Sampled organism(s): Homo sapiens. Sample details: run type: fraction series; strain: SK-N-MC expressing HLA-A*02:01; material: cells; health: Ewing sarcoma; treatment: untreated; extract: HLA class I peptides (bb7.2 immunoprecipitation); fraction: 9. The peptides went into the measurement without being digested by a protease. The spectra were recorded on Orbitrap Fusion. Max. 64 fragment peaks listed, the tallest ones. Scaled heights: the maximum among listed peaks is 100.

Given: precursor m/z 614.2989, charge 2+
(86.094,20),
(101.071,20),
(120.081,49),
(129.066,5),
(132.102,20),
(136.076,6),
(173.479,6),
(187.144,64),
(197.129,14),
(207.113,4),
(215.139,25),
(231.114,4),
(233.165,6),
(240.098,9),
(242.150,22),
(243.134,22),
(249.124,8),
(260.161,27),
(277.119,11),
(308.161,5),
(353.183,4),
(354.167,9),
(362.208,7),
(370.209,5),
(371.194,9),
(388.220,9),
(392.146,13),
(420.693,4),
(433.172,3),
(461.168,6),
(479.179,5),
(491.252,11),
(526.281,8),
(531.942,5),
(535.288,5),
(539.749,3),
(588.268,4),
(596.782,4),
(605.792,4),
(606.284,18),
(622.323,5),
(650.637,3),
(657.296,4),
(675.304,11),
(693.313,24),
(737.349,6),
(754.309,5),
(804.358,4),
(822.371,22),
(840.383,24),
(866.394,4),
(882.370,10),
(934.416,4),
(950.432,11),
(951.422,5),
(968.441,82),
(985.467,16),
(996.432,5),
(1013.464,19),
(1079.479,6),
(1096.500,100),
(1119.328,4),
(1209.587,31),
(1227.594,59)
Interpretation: TLFEDSFQQI (99%)
Chemical formula: C56H82N12O19
Explained intensity: 80%
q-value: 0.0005
Neutral mass: 1226.583 Da
Order taken from the database: T1-L2
Assignments:
(86.094,20) [unassigned],
(101.071,20) [imm(Q)],
(120.081,49) [imm(F)],
(129.066,5) [unassigned],
(132.102,20) [y1],
(136.076,6) [unassigned],
(173.479,6) [unassigned],
(187.144,64) [a2],
(197.129,14) [b2-H2O],
(207.113,4) [unassigned],
(215.139,25) [b2],
(231.114,4) [unassigned],
(233.165,6) [unassigned],
(240.098,9) [unassigned],
(242.150,22) [y2-H2O],
(243.134,22) [y2-NH3],
(249.124,8) [int. FE-CO],
(260.161,27) [y2],
(277.119,11) [int. FE],
(308.161,5) [unassigned],
(353.183,4) [unassigned],
(354.167,9) [unassigned],
(362.208,7) [b3],
(370.209,5) [y3-H2O],
(371.194,9) [y3-NH3],
(388.220,9) [y3],
(392.146,13) [int. FED],
(420.693,4) [unassigned],
(433.172,3) [unassigned],
(461.168,6) [unassigned],
(479.179,5) [int. FEDS],
(491.252,11) [b4],
(526.281,8) [unassigned],
(531.942,5) [unassigned],
(535.288,5) [y4],
(539.749,3) [unassigned],
(588.268,4) [b5-H2O],
(596.782,4) [unassigned],
(605.792,4) [precursor-NH3 2+],
(606.284,18) [b5],
(622.323,5) [y5],
(650.637,3) [unassigned],
(657.296,4) [unassigned],
(675.304,11) [b6-H2O],
(693.313,24) [b6],
(737.349,6) [y6],
(754.309,5) [unassigned],
(804.358,4) [unassigned],
(822.371,22) [b7-H2O],
(840.383,24) [b7],
(866.394,4) [y7],
(882.370,10) [unassigned],
(934.416,4) [unassigned],
(950.432,11) [b8-H2O],
(951.422,5) [b8-NH3],
(968.441,82) [b8],
(985.467,16) [unassigned],
(996.432,5) [y8-NH3],
(1013.464,19) [y8],
(1079.479,6) [b9-NH3],
(1096.500,100) [b9],
(1119.328,4) [unassigned],
(1209.587,31) [unassigned],
(1227.594,59) [precursor]